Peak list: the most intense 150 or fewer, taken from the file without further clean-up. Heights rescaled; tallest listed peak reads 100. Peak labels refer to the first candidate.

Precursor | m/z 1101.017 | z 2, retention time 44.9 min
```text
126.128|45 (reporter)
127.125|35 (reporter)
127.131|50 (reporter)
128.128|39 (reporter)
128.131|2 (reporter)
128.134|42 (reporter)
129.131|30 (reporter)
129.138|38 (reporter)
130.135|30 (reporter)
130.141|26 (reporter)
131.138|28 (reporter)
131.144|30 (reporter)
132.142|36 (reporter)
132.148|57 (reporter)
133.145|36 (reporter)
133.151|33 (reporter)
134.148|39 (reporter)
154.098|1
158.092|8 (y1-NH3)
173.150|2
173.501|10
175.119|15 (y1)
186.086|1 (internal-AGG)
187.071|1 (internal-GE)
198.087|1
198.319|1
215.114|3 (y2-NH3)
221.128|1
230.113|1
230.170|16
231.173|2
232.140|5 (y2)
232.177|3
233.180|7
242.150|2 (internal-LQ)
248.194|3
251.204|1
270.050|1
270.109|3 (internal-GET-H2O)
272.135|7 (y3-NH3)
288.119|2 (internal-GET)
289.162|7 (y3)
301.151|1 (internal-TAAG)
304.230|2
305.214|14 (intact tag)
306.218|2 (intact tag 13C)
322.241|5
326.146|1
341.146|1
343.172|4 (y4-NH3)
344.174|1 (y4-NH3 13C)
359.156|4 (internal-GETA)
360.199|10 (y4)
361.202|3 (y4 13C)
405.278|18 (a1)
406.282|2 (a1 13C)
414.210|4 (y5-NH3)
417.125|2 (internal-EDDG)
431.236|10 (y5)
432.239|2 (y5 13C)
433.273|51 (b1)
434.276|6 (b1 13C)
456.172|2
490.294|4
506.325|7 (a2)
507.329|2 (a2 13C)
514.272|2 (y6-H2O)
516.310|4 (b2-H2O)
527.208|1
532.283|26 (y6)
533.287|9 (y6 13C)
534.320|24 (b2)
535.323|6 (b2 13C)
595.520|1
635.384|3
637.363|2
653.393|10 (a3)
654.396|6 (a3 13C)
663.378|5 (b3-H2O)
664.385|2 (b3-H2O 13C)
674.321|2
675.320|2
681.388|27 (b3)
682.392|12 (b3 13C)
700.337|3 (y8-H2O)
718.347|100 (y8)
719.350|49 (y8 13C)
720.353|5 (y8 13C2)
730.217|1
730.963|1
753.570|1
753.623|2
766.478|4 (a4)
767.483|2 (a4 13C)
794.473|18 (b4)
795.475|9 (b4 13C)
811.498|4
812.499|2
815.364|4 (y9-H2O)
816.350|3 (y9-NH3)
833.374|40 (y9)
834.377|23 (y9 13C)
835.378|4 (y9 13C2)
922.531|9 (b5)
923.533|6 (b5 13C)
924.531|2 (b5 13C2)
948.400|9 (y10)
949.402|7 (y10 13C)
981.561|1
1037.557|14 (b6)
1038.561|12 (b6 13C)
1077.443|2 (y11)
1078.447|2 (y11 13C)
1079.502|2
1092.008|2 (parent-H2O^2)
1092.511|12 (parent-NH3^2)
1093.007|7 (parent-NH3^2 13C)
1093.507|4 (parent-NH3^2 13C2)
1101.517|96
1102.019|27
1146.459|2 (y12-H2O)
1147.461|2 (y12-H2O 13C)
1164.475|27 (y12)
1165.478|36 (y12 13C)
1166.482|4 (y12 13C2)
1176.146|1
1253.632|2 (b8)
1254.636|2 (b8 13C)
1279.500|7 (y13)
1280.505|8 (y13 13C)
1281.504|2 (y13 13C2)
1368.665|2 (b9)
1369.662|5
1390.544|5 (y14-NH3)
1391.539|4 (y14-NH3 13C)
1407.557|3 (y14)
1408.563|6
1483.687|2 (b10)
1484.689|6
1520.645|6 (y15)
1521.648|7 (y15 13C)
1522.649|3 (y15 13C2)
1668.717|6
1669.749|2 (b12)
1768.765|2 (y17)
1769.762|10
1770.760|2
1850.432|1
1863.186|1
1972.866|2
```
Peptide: [TMTpro]-QTFLQDSEDDGETAAGGR (confidence 99%)
Calculated monoisotopic mass: 2200.0205 Da | Intensity explained: 84% | Bonds covered: 16 of 17

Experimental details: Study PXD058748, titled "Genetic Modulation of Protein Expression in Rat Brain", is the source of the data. The sample was taken from Rattus norvegicus. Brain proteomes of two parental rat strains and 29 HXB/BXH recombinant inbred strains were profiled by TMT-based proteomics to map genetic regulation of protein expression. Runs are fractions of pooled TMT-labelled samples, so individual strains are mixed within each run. Sample conditions: material: whole brain. The digest was prepared with trypsin. Recorded with HCD fragmentation (instrument: Orbitrap Fusion).